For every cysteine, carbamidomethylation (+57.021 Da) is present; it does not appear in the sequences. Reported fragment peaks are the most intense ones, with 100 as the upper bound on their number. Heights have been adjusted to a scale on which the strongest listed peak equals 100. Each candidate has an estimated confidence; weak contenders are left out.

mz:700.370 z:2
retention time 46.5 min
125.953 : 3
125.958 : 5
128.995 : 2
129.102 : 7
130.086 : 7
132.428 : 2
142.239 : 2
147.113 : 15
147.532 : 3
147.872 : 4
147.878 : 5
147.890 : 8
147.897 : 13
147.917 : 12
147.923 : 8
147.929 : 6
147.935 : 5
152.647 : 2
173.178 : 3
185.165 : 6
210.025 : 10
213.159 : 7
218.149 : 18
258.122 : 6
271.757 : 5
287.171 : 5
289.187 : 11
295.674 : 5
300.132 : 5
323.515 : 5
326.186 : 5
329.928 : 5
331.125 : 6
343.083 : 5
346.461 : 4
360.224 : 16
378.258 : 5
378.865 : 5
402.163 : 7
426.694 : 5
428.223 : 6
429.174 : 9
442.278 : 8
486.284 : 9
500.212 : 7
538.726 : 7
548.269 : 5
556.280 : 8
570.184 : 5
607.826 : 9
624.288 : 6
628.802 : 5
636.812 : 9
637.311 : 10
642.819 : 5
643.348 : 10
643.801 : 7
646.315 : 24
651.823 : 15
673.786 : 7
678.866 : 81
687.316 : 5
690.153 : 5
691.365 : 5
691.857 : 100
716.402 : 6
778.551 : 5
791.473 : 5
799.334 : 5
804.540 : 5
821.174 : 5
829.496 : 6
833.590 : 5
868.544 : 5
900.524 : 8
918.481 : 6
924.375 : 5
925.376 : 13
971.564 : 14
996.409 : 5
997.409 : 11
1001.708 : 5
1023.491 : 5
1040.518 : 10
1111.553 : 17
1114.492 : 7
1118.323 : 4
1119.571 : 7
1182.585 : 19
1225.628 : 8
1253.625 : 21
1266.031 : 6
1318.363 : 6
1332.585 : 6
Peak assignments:
y1 +K 147.113
y2 +A 218.149
y3 +A 289.187
y4 +A 360.224
y7 +RAE 716.402
y8 +L 829.496
y9 +A 900.524
y10 +A 971.564
y10^2+ 486.284
y12^2+ +NE 607.826
y13^2+ +A 643.348
b3 +[+43.0058]-AAN 300.132
b4 +E 429.174
b5 +A 500.212
b10 1040.518
b11 +A 1111.553
b11^2+ 556.280
b12 +A 1182.585
b13 +A 1253.625
y1-18 129.102
y1-17 130.086
b10-17 1023.491
a13 1225.628
precursor-18^2+ 691.365
precursor-17^2+ 691.857
int. RAEA 428.223
Putative IDs: {"[+43.0058]-AANEAALRAEAAAK": "fairly high, 85%", "something else": "very low, 15%"}
Modifications: carbamylation on the N-terminus; Formula: C57H98N20O21; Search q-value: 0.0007; Protein match: Methyl-accepting transducer domain-containing protein (cbdbA727, A0A916NZ72); Location: 312-325; Observed mass: 1398.725 Da; Order not fixed by the main ion series: R8-E10

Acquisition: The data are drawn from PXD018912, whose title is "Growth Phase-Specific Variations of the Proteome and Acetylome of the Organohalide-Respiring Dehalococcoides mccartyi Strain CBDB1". Species sampled: Dehalococcoides mccartyi CBDB1. The study examines how the proteome and the lysine acetylome of the organohalide-respiring bacterium Dehalococcoides mccartyi strain CBDB1 change across growth phases when it grows on 1,2,3-trichlorobenzene. Triplicate cultures were harvested in exponential and stationary phase. A second experiment also covered the inoculum and a control culture without electron acceptor, alongside transcript quantification of reductive dehalogenase genes. Recorded for this sample: strain: CBDB1; material: cells; medium: carbonate-buffered synthetic medium with acetate, hydrogen and 1,2,3-trichlorobenzene. Protease for the digest: trypsin.